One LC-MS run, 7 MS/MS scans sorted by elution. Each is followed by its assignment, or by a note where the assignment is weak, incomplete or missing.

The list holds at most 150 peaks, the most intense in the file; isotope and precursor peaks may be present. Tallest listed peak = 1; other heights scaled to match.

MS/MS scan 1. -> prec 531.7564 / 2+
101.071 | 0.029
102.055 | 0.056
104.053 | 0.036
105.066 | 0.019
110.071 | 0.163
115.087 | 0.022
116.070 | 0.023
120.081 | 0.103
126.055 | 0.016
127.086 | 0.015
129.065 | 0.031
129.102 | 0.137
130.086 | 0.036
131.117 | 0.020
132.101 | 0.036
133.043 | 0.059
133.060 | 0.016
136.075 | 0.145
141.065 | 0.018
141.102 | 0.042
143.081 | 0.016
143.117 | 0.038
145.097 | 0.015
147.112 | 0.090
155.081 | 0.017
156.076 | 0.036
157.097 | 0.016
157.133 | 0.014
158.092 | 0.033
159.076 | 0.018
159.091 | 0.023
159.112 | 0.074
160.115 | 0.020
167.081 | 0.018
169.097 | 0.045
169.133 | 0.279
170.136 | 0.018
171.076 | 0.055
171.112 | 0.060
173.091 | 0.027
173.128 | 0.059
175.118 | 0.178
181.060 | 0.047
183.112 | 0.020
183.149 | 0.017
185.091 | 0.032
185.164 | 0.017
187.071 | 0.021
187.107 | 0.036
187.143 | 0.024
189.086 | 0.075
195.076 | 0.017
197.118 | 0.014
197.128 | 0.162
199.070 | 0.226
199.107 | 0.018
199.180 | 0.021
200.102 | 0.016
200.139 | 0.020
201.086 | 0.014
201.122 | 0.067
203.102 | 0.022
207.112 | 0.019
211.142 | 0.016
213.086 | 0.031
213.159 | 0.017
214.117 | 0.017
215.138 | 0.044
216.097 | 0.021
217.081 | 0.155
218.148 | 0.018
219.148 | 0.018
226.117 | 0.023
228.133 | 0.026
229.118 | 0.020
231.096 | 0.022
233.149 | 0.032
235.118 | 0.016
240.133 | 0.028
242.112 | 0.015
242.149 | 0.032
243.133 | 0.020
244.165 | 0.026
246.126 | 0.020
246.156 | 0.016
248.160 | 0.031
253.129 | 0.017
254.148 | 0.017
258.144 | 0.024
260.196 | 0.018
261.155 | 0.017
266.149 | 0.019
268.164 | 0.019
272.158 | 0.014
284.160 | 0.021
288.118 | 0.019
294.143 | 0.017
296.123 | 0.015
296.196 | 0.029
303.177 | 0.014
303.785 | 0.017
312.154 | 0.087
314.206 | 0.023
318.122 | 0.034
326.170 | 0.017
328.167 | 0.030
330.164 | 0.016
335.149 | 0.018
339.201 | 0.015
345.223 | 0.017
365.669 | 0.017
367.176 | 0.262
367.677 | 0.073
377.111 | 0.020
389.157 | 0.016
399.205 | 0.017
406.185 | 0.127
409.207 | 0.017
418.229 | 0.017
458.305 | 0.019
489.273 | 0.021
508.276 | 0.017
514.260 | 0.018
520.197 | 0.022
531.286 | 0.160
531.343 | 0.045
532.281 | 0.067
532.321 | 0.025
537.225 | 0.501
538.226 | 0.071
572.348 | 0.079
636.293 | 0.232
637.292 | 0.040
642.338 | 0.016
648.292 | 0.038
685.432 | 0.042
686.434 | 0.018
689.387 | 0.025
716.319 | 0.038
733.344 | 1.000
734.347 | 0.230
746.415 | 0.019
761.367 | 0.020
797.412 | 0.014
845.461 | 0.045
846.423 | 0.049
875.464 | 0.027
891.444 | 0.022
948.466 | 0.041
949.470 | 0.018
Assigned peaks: a1 102.055, Imm-M 104.053, y1-NH3 158.092, int PV-CO 169.133, int PV-CO M+1 170.136, int SL-CO 173.128, y1 175.118, int SL-H2O 183.112, int LP-CO 183.149, a2 189.086, int PV 197.128, b2-H2O 199.070, int SL 201.122, int LP 211.142, b2 217.081, b3-H2O 312.154, int PVM 328.167, b3 330.164, y6^2+ 367.176, y6^2+ M+1 367.677, y3-NH3 389.157, y3 406.185, b4-H2O 409.207, b5-H2O 508.276, y4-NH3 520.197, y4 537.225, y4 M+1 538.226, y5 636.293, y5 M+1 637.292, y6-NH3 716.319, y6 733.344, y6 M+1 734.347, y7 846.423
Sequence: ESLPVMGC(pam)R (70%)

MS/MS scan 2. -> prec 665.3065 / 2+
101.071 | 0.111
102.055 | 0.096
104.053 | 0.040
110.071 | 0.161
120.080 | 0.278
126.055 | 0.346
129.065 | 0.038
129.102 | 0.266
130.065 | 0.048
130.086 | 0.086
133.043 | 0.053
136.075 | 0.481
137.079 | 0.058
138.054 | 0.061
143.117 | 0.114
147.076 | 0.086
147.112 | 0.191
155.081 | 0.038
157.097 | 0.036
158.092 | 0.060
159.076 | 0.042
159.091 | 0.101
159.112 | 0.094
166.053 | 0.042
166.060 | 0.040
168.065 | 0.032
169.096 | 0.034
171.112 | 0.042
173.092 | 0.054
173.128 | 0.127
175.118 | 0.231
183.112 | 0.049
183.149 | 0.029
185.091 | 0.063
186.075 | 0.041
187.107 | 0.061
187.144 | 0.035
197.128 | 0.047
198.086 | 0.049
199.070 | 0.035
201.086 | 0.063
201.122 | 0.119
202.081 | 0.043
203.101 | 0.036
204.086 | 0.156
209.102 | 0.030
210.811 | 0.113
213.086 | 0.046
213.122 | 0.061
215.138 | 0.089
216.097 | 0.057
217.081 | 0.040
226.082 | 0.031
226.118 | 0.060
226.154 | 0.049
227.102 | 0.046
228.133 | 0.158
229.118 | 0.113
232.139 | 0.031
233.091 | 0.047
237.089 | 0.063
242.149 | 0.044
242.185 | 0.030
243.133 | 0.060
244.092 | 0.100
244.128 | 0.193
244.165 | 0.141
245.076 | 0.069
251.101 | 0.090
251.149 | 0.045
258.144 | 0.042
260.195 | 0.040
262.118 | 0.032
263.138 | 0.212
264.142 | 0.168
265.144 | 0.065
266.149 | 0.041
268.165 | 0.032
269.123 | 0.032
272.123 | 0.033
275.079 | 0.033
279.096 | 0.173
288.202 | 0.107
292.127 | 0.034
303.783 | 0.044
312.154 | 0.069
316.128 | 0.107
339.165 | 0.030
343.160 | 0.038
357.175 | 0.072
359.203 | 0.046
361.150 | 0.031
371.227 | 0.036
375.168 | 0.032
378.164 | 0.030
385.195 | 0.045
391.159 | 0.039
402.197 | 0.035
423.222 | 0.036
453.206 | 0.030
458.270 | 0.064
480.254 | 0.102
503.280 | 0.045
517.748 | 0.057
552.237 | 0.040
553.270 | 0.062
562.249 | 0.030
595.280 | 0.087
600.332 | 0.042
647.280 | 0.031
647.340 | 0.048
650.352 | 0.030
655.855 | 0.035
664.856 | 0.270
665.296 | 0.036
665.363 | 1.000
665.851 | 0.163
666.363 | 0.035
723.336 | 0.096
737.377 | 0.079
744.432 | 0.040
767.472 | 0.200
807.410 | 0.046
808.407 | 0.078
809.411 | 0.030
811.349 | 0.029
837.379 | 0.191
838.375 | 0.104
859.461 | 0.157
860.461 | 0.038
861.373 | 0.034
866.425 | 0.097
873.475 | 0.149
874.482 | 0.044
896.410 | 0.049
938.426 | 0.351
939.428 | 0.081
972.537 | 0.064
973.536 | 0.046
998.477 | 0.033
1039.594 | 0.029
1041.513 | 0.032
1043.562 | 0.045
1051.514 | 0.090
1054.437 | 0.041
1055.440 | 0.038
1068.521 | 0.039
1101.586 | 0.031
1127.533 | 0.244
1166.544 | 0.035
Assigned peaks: Imm-Q 101.071, Imm-F 120.080, Imm-Y 136.075, Imm-Y M+1 137.079, y1-NH3 158.092, y1 175.118, y2 232.139, a2 251.101, b2 279.096, y4 480.254, y9-NH3^2+ 517.748, y5 595.280, y6 723.336, y7 837.379, y7 M+1 838.375, y8 938.426, y8 M+1 939.428, y9 1051.514, y10 1166.544
Sequence: YDITNQDTFGR (99%)
Formula: C57H84N16O21 | Intensity explained: 21% | Backbone bonds with an ion: 9 of 10 | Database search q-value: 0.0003 | Protein: small monomeric GTPase (LOC116296690, A0A6P8HYX7) | Protein positions: 100-110

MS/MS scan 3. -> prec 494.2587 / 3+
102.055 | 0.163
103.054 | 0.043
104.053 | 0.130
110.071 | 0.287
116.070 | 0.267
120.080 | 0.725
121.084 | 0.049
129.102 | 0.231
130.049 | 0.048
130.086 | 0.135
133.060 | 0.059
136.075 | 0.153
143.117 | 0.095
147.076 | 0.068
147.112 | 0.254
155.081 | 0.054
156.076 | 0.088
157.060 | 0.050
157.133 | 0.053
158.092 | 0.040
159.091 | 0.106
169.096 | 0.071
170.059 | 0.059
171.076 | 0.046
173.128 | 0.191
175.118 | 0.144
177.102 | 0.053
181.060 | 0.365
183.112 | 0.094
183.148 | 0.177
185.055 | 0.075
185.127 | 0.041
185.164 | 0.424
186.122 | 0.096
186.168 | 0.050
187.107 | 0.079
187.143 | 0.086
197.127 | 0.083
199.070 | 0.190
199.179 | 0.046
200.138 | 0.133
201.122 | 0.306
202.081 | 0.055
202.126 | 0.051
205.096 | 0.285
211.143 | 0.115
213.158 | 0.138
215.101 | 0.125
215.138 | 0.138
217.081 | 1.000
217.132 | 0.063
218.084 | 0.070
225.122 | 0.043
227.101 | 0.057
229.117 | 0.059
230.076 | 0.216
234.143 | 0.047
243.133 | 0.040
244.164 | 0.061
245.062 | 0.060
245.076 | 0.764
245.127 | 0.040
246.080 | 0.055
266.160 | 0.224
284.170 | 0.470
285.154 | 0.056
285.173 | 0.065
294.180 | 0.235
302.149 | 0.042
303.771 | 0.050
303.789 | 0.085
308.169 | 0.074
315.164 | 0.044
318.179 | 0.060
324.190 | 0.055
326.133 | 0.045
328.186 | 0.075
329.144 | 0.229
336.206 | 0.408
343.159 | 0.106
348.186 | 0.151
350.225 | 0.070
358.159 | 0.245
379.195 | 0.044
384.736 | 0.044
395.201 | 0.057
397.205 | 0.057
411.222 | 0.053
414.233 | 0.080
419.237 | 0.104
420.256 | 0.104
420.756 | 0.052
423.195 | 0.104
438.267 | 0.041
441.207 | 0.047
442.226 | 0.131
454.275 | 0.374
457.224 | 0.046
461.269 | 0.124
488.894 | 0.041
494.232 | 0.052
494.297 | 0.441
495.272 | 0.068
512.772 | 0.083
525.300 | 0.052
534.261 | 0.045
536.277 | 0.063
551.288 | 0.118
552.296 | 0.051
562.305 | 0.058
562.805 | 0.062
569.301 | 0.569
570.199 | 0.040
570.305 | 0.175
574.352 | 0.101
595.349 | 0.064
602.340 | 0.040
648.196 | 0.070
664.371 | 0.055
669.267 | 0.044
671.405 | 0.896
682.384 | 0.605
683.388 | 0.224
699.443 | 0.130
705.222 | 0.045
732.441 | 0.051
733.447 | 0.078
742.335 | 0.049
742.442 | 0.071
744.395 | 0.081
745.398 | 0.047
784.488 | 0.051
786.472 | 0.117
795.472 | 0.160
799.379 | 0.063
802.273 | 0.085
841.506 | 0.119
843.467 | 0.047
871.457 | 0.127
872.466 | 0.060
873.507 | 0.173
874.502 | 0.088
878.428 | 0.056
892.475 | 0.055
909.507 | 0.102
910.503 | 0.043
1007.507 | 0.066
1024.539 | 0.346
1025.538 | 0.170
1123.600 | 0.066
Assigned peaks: none made
Sequence: unknown

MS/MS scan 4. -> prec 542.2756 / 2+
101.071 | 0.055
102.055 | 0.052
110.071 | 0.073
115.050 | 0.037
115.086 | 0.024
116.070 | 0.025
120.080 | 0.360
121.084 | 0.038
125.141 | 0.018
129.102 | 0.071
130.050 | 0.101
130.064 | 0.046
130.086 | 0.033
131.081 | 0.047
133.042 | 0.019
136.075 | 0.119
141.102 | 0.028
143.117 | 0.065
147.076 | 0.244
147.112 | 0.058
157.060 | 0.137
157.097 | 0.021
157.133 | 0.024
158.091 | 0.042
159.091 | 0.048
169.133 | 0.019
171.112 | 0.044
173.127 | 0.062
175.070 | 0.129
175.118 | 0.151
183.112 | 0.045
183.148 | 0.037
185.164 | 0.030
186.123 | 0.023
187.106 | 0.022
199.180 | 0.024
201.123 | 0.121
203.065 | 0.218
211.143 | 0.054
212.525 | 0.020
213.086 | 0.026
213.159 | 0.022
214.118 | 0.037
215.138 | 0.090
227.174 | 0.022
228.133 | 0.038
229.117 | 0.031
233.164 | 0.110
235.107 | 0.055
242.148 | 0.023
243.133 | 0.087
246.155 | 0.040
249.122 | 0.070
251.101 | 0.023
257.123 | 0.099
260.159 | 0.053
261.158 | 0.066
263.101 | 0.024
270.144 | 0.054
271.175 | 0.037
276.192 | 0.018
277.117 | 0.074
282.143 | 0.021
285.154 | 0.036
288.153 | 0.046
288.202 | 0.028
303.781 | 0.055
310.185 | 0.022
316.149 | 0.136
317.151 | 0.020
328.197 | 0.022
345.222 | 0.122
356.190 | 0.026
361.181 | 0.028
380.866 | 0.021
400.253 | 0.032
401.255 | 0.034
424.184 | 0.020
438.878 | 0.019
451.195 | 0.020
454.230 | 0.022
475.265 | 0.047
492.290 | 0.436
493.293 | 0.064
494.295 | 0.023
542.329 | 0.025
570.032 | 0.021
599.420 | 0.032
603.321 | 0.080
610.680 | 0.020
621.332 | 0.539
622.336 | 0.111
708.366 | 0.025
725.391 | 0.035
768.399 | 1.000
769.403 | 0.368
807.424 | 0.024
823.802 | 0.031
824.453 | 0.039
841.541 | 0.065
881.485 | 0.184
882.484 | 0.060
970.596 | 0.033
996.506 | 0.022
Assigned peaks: Imm-E 102.055, Imm-F 120.080, Imm-F M+1 121.084, int GL-CO 143.117, y1-NH3 158.091, int GL 171.112, a2 175.070, y1 175.118, int DI-CO 201.123, b2 203.065, int DI 229.117, int IF-CO 233.164, int FE-CO 249.122, int IF 261.158, y2-NH3 271.175, int FE 277.117, a3 288.153, y2 288.202, b3 316.149, b3 M+1 317.151, y3-NH3 328.197, y3 345.222, int FEF 424.184, y4-NH3 475.265, y4 492.290, y4 M+1 493.293, y4 M+2 494.295, y5-H2O 603.321, y5 621.332, y5 M+1 622.336, y6 768.399, y6 M+1 769.403, y7 881.485, y7 M+1 882.484, y8 996.506
Sequence: SDIFEFGLR (99%)
Formula: C50H74N12O15 | Intensity explained: 63% | Backbone bonds with an ion: 8 of 8 | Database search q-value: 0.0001 | Protein: Dynein regulatory complex subunit 3 (LOC116291224, A0A6P8HES2) | Protein positions: 285-293

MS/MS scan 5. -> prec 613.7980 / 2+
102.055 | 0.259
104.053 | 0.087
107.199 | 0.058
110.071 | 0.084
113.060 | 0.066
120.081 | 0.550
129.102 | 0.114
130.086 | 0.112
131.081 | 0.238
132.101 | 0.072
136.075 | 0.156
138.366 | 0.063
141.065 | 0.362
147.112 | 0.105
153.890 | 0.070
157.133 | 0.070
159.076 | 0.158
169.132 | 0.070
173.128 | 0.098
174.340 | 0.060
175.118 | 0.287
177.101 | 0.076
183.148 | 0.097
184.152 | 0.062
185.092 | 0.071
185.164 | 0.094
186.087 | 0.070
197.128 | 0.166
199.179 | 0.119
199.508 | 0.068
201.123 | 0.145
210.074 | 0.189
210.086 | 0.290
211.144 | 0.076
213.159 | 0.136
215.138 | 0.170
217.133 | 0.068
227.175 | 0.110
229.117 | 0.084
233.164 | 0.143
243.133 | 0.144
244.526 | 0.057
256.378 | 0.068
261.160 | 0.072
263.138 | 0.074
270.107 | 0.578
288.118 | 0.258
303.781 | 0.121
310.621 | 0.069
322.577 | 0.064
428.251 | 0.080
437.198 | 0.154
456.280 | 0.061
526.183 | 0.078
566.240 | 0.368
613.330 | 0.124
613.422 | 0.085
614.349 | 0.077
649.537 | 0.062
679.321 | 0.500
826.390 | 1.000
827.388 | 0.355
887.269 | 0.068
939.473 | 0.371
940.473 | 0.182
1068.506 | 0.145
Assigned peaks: Imm-E 102.055, Imm-M 104.053, Imm-F 120.081, a2 131.081, b2-H2O 141.065, b2 159.076, y1 175.118, int EI-CO 215.138, int IF-CO 233.164, int EI 243.133, int IF 261.160, b3-H2O 270.107, b3 288.118, y3 437.198, y4 566.240, y5 679.321, y6 826.390, y6 M+1 827.388, y7 939.473, y7 M+1 940.473
Sequence: GTEIFLEMMR (99%)
Formula: C53H87N13O16S2 | Intensity explained: 59% | Backbone bonds with an ion: 7 of 9 | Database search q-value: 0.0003 | Protein: Uncharacterized protein LOC116307431 (LOC116307431, A0A6P8J1S5) | Protein positions: 144-153

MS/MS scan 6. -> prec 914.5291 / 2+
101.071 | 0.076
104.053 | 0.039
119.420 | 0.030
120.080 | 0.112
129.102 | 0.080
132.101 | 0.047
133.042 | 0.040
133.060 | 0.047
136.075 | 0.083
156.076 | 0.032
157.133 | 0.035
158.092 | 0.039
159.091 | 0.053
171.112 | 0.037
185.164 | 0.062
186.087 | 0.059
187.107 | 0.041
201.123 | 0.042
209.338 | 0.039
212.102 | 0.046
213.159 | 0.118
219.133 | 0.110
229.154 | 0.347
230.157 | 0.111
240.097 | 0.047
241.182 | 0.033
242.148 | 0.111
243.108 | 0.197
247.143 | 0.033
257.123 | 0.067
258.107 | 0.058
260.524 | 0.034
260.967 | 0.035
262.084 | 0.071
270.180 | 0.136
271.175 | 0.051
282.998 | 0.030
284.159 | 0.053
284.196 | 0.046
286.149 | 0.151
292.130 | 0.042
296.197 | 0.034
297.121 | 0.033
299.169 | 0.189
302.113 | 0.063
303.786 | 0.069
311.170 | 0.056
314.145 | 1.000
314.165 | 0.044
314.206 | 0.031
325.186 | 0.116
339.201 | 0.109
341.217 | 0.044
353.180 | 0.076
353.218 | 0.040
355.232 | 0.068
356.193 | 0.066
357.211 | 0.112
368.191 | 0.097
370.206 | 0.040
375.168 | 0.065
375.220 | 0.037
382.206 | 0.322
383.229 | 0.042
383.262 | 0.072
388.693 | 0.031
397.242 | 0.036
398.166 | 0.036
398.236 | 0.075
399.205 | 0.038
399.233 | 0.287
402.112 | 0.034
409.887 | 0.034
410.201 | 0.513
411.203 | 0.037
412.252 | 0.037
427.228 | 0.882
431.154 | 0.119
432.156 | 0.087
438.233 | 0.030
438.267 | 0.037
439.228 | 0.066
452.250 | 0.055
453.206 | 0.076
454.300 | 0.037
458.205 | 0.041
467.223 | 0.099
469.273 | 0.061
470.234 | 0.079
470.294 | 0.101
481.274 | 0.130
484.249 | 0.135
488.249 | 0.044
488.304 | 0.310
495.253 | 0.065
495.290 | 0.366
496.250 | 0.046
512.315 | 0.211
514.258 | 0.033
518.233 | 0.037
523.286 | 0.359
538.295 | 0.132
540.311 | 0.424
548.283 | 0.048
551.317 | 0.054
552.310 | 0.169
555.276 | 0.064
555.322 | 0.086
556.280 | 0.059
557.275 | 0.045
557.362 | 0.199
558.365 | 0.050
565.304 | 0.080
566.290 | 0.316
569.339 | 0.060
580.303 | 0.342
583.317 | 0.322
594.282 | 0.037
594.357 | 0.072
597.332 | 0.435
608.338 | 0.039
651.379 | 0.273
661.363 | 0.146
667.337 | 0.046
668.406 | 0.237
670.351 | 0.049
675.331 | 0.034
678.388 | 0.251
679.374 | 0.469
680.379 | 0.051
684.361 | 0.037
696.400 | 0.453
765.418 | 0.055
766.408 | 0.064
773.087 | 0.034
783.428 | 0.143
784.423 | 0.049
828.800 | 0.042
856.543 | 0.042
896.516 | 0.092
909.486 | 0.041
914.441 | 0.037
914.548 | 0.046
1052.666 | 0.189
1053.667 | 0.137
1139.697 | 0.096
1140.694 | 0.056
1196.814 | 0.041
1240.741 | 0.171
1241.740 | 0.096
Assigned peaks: y1-H2O 129.102, Imm-C(cam) 133.042, a2 185.164, b2 213.159, b3-H2O 296.197, b3 314.206, y5 557.362, y5 M+1 558.365, y13-H2O^2+ 668.406, b6-H2O 670.351, y8 856.543, y10 1052.666, y10 M+1 1053.667, y11 1139.697, y11 M+1 1140.694, y12 1240.741, y12 M+1 1241.740
Sequence: IVTC(cam)LTSPVVSLPVTIK isolated at M+1 (60%)

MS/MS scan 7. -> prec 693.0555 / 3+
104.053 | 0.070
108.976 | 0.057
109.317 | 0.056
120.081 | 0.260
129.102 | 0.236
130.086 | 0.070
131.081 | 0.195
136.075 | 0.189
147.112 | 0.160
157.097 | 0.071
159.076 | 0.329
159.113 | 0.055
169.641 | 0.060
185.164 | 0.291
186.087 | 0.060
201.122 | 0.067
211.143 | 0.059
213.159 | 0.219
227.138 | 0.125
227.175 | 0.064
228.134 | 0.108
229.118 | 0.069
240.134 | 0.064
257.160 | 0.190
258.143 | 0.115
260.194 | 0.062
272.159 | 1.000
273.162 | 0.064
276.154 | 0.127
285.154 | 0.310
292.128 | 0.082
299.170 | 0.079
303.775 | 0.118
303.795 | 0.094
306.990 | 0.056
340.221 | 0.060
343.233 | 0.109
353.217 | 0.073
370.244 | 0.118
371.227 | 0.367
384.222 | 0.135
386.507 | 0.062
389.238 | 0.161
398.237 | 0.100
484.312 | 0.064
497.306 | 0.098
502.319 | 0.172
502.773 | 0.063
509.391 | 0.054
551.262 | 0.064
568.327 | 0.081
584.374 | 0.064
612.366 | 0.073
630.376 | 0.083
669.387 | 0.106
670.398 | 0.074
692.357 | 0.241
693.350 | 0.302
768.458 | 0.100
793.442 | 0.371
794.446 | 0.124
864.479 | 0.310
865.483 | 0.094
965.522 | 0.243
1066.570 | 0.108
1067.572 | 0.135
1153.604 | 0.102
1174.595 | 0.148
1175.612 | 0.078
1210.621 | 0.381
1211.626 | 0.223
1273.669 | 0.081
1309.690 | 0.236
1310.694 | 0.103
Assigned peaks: y1-H2O 129.102, y1-NH3 130.086, a2 131.081, Imm-Y 136.075, y1 147.112, b2 159.076, int GAG 186.087, int AGV 228.134, y2-H2O 258.143, b3 272.159, b3 M+1 273.162, y2 276.154, int GAGV 285.154, int IGAG 299.170, a4 343.233, b4-H2O 353.217, b4 371.227, y3 389.238, b5 484.312, y4 502.319, a7 584.374, b7 612.366, b8 669.387, b9 768.458
Sequence: SALVIGAGVIGATTAYELLEK isolated at M+1 (99%)
Formula: C94H158N22O30 | Intensity explained: 40% | Backbone bonds with an ion: 11 of 20 | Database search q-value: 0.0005 | Protein: D-amino-acid oxidase-like (LOC116308633, A0A6P8JBA3) | Protein positions: 5-25

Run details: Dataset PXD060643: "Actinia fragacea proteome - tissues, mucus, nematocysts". Sample from Actinia fragacea. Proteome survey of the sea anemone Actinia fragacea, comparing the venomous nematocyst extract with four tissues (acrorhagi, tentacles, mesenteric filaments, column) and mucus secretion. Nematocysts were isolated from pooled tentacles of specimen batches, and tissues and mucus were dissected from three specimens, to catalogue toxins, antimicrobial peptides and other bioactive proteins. Sample conditions: extract: SDT buffer protein extract, trypsin digest. Enzymatic digestion was performed using trypsin. Mass spectrometer Q Exactive HF, fragmentation HCD.